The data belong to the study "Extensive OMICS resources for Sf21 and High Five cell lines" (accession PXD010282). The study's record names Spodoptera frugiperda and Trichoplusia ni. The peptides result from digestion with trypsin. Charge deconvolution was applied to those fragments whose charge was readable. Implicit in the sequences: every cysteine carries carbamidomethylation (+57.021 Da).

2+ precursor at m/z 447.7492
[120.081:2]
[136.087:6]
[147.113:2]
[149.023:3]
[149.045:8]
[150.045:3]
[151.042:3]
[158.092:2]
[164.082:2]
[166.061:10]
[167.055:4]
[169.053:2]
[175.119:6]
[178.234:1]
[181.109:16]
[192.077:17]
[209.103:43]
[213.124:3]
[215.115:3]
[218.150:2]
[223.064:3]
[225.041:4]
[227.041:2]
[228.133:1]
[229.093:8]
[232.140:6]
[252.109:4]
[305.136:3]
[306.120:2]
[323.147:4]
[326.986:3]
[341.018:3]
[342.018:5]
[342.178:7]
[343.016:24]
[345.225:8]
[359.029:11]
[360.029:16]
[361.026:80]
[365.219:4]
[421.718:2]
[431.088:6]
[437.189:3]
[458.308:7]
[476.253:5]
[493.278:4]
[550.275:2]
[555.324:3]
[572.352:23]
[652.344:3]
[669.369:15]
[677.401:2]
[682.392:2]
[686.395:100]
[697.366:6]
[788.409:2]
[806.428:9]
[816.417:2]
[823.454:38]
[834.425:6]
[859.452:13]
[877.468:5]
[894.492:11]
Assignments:
686.395 y6
209.103 b2
823.454 y7
572.352 y5
181.109 a2
669.369 y6-NH3
894.492 prec
806.428 y7-NH3
345.225 y3
229.093 int. NN
342.178 int. NNL
458.308 y4
232.140 y2
175.119 y1
323.147 b3
252.109 int. HN
215.115 y2-NH3
305.136 b3-H2O
555.324 y5-NH3
437.189 b4
158.092 y1-NH3
550.275 b5
306.120 b3-NH3
228.133 int. NL
Potential peptides: {"AHNNLIGR": "99%"}
PTMs: none
Chemical formula: C37H63N15O11
Calculated monoisotopic mass: 893.4831 Da
Mass error: +0.8 ppm
Cleavages seen: 7 of 7
Neutral mass: 893.484 Da
Residues whose order the peaks leave open: none